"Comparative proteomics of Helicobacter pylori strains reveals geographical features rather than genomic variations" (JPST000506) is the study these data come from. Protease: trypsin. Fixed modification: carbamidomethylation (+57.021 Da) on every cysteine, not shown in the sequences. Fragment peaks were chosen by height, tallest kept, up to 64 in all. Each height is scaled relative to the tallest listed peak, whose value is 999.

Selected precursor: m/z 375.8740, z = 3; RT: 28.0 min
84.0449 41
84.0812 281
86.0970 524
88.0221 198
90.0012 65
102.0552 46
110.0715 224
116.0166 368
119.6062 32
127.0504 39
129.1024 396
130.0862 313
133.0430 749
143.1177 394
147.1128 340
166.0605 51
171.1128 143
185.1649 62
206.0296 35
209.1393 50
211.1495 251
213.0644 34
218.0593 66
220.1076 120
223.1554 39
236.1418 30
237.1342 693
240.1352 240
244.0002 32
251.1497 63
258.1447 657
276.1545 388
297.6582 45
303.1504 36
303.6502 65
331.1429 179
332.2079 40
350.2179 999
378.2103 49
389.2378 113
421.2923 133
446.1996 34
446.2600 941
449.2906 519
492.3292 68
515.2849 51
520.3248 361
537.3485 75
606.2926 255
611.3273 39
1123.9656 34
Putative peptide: VHLVACGIEK
Reliability: 99%
PTMs: only the fixed ones | Elemental formula: C49H84N14O14S | Explained intensity: 83% | Cleavages seen: 8 of 9 | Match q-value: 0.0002
Fragment annotation: E-H2O immonium (84.0449); K-NH3 immonium (84.0812); L/I immonium (86.0970); E immonium (102.0552); H immonium (110.0715); y1-H2O+ (129.1024); y1-NH3+ (130.0862); C(cam) immonium (133.0430); internal-VA-CO (143.1177); y1+ (147.1128); internal-VA (171.1128); a2+ (209.1393); internal-CG (218.0593); internal-HL-CO (223.1554); b2+ (237.1342); internal-HL (251.1497); y2-H2O+ (258.1447); y2+ (276.1545); y5++ (303.6502); internal-VAC (331.1429); b3-H2O+ (332.2079); b3+ (350.2179); y3+ (389.2378); a4+ (421.2923); y4+ (446.2600); b4+ (449.2906); a5+ (492.3292); b5+ (520.3248); y5+ (606.2926)